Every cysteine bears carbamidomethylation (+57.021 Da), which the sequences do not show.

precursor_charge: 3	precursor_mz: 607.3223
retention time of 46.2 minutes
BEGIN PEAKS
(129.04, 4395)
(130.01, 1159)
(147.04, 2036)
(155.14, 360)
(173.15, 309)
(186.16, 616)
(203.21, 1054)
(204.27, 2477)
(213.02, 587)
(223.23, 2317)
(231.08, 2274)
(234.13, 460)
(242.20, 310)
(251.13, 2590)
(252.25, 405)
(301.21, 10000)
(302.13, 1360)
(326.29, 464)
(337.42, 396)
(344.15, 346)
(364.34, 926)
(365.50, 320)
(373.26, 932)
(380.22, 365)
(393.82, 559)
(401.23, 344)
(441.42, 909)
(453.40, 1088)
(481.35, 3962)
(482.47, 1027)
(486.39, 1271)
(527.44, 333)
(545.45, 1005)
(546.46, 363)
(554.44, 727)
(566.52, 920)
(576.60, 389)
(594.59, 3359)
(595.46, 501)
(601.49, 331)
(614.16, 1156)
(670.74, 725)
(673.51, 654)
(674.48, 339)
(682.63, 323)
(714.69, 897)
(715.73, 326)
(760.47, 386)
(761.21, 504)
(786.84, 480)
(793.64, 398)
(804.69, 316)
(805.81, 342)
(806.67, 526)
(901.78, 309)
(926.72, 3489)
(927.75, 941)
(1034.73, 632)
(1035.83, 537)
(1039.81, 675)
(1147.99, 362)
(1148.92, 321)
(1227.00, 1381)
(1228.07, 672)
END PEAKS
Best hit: TELHIPDLDLKEDPGK
Reliability: 99%
Runners-up: none
Calculated monoisotopic mass: 1818.9363 Da
Explained intensity: 57%
Backbone bonds with an ion: 10 of 15
Protein match: Basigin (BSG, A0A0B8RT65)
Species: Sus scrofa
Order not shown by the fragments: T1-E2, P6-D7, L8-D9, L10-K11, E12-D13
Annotation: 301.21 is y3; 129.04 is y1-H2O; 481.35 is b4; 594.59 is b5; 204.27 is y2; 231.08 is b2; 147.04 is y1; 614.16 is y11 2+; 453.40 is a4; 203.21 is a2; 482.47 is b4 13C; 545.45 is y5; 566.52 is a5; 670.74 is y12 2+; 1034.73 is b9; 186.16 is y2-H2O; 393.82 is y7 2+; 806.67 is b7; 595.46 is b5 13C; 326.29 is b3-H2O; 760.47 is b13 2+; 546.46 is y5 13C; 344.15 is b3; 527.44 is y5-H2O

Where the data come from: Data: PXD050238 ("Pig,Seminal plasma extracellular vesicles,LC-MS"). The sample was taken from Sus scrofa domesticus. Conditions of this sample: strain: Yorkshire; material: seminal plasma extracellular vesicles; extract: ultracentrifugation-isolated vesicles, urea lysis, FASP trypsin digest. Proteins were cut into peptides with trypsin. MS2 spectra: HCD, acquired on Orbitrap Fusion. Fragment tolerance: 0.5 m/z.